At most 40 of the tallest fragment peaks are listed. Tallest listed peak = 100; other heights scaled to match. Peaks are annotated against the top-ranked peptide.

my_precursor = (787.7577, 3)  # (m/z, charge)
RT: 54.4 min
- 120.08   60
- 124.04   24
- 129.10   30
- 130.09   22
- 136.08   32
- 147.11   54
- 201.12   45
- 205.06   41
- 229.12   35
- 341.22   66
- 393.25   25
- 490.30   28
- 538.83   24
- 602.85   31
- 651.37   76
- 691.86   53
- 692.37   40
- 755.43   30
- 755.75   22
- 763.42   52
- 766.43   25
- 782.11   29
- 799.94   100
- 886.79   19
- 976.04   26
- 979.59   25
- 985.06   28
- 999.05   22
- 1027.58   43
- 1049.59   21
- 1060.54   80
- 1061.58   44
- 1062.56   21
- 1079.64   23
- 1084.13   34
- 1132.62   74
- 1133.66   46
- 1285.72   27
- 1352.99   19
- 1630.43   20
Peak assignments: 147.11 = y1 | 393.25 = y3 | 763.42 = y6 | 1060.54 = y9 | 691.86 = y12++ | 999.05 = y17++ | 1132.62 = y20++ | 490.30 = b9++ | 651.37 = b12++ | 799.94 = b15++ | 129.10 = y1-H2O | 130.09 = y1-NH3 | 120.08 = imm(F)
Interpretation: PPLGPLRFTPPQPAEPWSFVK (0.90)
Elemental formula: C115H169N27O27
Monoisotopic mass: 2360.2681 Da
Error: -7.1 ppm
Explained intensity: 45%
Backbone bonds with an ion: 7 of 20
Neutral mass: 2360.251 Da
Order not fixed by the main ion series: P2-G4, P5-T9, P10-Q12, P13-E15, P16-S18, F19-V20

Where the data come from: The sample was taken from Homo sapiens. The peptides come from proteins digested with trypsin. These are HCD spectra.